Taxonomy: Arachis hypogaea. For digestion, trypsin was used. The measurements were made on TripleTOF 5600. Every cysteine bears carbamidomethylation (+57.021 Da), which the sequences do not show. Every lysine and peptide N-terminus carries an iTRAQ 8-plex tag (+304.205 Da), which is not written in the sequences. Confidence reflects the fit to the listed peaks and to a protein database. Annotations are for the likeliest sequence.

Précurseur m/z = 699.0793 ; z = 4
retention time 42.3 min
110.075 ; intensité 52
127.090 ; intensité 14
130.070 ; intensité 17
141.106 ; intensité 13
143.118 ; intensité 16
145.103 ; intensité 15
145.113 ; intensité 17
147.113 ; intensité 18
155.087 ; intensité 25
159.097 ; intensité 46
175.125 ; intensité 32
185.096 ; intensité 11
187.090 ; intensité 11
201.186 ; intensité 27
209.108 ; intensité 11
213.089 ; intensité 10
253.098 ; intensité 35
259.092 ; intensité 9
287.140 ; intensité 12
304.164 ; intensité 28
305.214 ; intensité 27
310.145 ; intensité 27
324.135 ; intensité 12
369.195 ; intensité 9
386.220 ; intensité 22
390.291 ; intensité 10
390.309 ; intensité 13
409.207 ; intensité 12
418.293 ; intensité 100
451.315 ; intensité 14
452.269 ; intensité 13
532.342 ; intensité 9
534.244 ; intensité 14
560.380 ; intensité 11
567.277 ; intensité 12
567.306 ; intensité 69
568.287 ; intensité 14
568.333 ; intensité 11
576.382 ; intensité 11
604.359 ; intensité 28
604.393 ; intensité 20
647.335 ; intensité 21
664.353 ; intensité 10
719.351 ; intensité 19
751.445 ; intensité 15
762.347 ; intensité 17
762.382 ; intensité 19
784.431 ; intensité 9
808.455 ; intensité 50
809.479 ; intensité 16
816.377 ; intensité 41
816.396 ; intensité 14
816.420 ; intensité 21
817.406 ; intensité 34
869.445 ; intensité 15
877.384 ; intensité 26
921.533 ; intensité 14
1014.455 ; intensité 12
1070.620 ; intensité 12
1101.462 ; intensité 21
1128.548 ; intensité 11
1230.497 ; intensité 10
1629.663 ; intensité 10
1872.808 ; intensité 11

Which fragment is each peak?
304.164 -> y2; 534.244 -> y4; 647.335 -> y5; 762.347 -> y6; 877.384 -> y7; 1014.455 -> y8; 1101.462 -> y9; 1230.497 -> y10; 1629.663 -> y13; 1872.808 -> y16; 418.293 -> b1; 751.445 -> b3; 808.455 -> b4; 921.533 -> b5; 287.140 -> y2-NH3; 390.309 -> a1; 576.382 -> a2

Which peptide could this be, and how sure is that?
1. IWFGIATAHDFESHDDITEER, 99%

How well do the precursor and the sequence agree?
Referenced to the computed m/z of 699.0910, the error is -16.7 ppm.

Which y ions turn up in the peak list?
y2, y4, y5, y6, y7, y8, y9, y10, y13 and y16.

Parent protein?
Photosystem I P700 chlorophyll a apoprotein A1 (Ahy_A08g038876, A0A445BUM3), residues 839 to 859; the same sequence is also encoded elsewhere (other genes: 7).